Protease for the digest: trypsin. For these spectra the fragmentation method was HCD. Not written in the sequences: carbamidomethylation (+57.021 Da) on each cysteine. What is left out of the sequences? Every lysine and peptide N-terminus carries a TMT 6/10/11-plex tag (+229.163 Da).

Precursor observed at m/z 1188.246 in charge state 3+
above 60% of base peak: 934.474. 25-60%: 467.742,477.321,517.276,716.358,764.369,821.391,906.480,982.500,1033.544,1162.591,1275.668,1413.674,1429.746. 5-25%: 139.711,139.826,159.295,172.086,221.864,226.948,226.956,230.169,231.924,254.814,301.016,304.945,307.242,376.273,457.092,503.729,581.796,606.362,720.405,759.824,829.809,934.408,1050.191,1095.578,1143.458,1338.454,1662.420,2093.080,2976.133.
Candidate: AGQYDGLVELATICALCNDSSLDFNETK
Match confidence: 90%
Formula: C147[13C]8H246N36[15N]2O53S2
Calculated monoisotopic mass: 3561.7373 Da
Matched intensity: 48%
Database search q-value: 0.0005
Observed mass: 3561.716 Da
Peaks accounted for: 230.169 is intact tag, 376.273 is y1, 477.321 is y2, 606.362 is y3, 720.405 is y4, 764.369 is b5, 821.391 is b6, 906.480 is a7, 934.474 is b7, 982.500 is y6, 1033.544 is b8, 1095.578 is y7, 1162.591 is b9, 1275.668 is b10, 1429.746 is b12-H2O